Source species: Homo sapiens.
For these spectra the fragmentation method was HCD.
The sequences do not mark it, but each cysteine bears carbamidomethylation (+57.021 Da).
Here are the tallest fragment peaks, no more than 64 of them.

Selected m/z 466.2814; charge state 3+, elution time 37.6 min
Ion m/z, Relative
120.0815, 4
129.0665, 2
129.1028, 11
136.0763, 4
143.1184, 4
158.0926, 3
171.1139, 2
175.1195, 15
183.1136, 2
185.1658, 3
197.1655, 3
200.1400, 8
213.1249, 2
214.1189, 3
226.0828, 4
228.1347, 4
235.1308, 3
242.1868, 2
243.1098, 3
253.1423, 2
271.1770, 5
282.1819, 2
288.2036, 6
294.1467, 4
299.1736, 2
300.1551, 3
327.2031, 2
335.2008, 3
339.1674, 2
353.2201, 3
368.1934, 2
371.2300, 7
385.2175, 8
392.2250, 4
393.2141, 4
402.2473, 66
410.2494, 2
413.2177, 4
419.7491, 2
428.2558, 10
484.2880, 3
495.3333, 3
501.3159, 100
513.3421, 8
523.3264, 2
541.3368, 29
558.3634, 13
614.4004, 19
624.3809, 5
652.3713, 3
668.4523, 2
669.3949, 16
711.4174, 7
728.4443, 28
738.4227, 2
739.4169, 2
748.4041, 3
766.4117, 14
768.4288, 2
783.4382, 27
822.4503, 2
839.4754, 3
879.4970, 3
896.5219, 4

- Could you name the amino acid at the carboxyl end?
  Arginine, i.e. R.

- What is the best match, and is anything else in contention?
  KIEGLQNLVNLR
Confidence: secure, 99%

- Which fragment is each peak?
  y4: 501.3159
y3: 402.2473
b5: 541.3368
y6: 728.4443
b7: 783.4382
y5: 614.4004
b6: 669.3949
y1: 175.1195
b7-NH3: 766.4117
b4: 428.2558
internal NL-CO: 200.1400
a5: 513.3421
y3-NH3: 385.2175
y6-NH3: 711.4174
b3: 371.2300
y2: 288.2036
y2-NH3: 271.1770
b8: 896.5219
internal GL-CO: 143.1184
b7^2+: 392.2250
internal NL: 228.1347
internal GLQN: 413.2177
b8-NH3: 879.4970
internal QN: 243.1098
b3-H2O: 353.2201
internal VN: 214.1189
y7-NH3: 839.4754
internal IEG: 300.1551
y4-NH3: 484.2880
b6-NH3: 652.3713
b6^2+: 335.2008
y1-NH3: 158.0926
b2: 242.1868
internal GLQ: 299.1736
internal NLV: 327.2031
internal GL: 171.1139
b5-H2O: 523.3264

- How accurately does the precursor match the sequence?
  Theoretical m/z 466.2805; mass error +1.8 ppm.

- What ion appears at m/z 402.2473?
  That peak, m/z 402.2473, is y3: the last 3 residues (NLR), charge 1+.

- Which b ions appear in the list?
  b2, b3, b4, b5, b6, b7 and b8.

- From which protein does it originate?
  Protein phosphatase 1 regulatory subunit 7 (PPP1R7, Q15435), residues 244 to 255.